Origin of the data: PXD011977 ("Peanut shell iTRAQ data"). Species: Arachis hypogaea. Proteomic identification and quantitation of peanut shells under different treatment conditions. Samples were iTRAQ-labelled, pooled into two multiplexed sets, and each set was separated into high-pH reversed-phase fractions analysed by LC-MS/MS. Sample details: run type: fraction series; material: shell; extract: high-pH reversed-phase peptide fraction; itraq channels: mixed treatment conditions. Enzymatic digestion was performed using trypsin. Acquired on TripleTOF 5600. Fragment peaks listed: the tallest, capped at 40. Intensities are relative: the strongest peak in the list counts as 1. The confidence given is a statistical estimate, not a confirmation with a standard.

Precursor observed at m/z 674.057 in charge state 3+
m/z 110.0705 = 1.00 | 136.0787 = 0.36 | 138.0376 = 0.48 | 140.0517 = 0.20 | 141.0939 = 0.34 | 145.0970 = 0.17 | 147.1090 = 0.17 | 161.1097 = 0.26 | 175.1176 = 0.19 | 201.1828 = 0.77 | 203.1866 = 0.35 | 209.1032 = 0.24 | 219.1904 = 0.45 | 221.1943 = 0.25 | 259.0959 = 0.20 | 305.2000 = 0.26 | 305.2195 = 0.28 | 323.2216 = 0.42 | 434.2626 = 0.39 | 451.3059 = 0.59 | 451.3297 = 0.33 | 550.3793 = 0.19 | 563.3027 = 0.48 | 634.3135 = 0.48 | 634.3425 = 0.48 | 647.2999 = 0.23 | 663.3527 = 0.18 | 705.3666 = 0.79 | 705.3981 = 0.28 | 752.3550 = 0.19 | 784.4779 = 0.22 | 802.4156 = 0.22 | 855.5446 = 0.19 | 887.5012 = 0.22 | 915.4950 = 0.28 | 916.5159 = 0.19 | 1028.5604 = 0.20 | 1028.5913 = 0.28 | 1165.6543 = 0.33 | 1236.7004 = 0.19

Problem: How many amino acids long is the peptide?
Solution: Number of residues: 13.

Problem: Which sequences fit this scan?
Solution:
- [+304.2054]-EEAAPLIHAAYVK[+304.2054] | very strong, 99%

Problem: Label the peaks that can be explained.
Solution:
- immonium H, 110.0705
- b1, 434.2626
- y2, 550.3793
- b2, 563.3027
- b3, 634.3425
- b4, 705.3666
- y4, 784.4779
- b5, 802.4156
- b6, 915.4950
- b7, 1028.5913
- b8, 1165.6543
- b9, 1236.7004

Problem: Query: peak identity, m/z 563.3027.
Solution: Ion b2 is the peak at m/z 563.3027: the first 2 residues (EE), charge 1+.

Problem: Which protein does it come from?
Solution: Eukaryotic translation initiation factor 3 subunit A (Ahy_B06g081995, A0A444YMJ1), residues 698 to 710.

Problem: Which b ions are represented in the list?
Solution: b1, b2, b3, b4, b5, b6, b7, b8 and b9.